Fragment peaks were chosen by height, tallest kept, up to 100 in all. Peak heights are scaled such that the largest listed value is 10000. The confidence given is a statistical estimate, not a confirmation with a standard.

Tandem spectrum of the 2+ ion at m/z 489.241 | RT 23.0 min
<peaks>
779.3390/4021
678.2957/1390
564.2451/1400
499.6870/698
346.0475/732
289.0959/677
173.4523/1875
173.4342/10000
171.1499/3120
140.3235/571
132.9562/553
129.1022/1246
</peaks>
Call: VVTNC(+57.02)QEK, probability 0.90
Mods: carbamidomethylation on C5; Monoisotopic mass: 976.4648 Da; Share of listed intensity explained: 43%; Bonds covered: 3 of 7; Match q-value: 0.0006; From protein: Unconventional prefoldin RPB5 interactor (Uri1, Q3TLD5); Organism: Mus musculus; Precursor neutral mass: 976.467 Da
Interpreted peaks: 564.2451 is y4, 678.2957 is y5, 779.3390 is y6, 129.1022 is y1-H2O, 171.1499 is a2

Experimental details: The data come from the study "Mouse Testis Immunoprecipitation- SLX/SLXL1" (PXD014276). This one is from Mus musculus. Recorded for this sample: material: testis lysate; treatment: SLX/SLXL1 antibody immunoprecipitation. The digest was prepared with trypsin. Tandem mass spectra were obtained by HCD.